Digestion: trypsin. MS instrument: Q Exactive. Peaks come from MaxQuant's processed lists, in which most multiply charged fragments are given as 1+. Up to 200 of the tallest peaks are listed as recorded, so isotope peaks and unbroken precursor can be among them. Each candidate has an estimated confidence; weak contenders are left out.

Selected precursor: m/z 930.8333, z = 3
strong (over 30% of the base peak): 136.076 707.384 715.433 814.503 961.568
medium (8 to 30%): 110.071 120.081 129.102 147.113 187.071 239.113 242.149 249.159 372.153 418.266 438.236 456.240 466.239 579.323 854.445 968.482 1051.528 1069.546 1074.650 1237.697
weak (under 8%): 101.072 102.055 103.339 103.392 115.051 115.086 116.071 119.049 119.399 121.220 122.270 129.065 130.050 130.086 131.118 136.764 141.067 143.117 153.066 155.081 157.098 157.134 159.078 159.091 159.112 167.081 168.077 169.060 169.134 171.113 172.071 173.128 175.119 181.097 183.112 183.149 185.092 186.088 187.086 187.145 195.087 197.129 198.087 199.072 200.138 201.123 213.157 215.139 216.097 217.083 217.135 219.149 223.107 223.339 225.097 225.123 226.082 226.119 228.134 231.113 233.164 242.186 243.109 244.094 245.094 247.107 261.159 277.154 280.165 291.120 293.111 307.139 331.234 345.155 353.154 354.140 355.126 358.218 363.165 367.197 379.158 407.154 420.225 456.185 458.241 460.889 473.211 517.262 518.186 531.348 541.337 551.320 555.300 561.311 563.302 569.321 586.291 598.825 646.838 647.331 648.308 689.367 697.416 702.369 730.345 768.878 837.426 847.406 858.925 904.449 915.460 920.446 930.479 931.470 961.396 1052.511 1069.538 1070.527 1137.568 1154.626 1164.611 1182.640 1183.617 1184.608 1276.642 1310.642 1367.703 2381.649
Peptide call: HTNILQFNTLQGGEYLFVPSLSALK
Confidence in the match: 99%
Modifications: none | Formula: C129H200N32O37 | Calculated mass: 2789.4752 Da | Precursor mass error: +1.0 ppm | Explained intensity: 79% | Bond coverage: 19 of 24 | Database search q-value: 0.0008 | Precursor neutral mass: 2789.478 Da
Peak labels:
715.433  y7
961.568  y9
136.076  immonium Y
814.503  y8
707.384  b6
1051.528  b9-H2O
120.081  immonium F
1069.546  b9
579.323  b5
466.239  b4
110.071  immonium H
854.445  b7
1074.650  y10
418.266  y4
147.113  y1
239.113  b2
372.153  QGGE internal
187.071  GE internal
1237.697  y11
129.102  y1-H2O
249.159  YL-CO internal
968.482  b8
456.240  PSLSA internal
242.149  LQ internal
101.072  immonium Q
244.094  GGE internal
1367.703  b12
277.154  YL internal
216.097  TN internal
1182.640  b10
130.086  y1-NH3
198.087  TN-H2O internal
102.055  immonium E
187.145  TL-CO internal
1164.611  b10-H2O
689.367  b6-H2O
345.155  FNT-H2O internal
167.081  PS-H2O internal
185.092  PS internal
293.111  EY internal
261.159  LF internal
1052.511  b9-NH3
215.139  TL internal
186.088  QG internal
646.838  b11-H2O^2+
226.082  GGE-H2O internal
331.234  y3
243.109  QGG internal
233.164  LF-CO internal
768.878  b14-NH3^2+
228.134  NI internal
363.165  FNT internal
353.154  b3
201.123  y4-NH3^2+
697.416  y7-H2O
157.098  PS-CO internal
1154.626  y21-NH3^2+
115.051  GG internal
200.138  NI-CO internal
647.331  b11-NH3^2+
358.218  y7^2+
407.154  GGEY internal
169.134  VP-CO internal
915.460  b16^2+
531.348  y5
168.077  b3-H2O^2+
561.311  b5-H2O
837.426  b7-NH3
858.925  b15^2+
197.129  VP internal
245.094  GGE internal iso1
169.060  GE-H2O internal
242.186  y2-H2O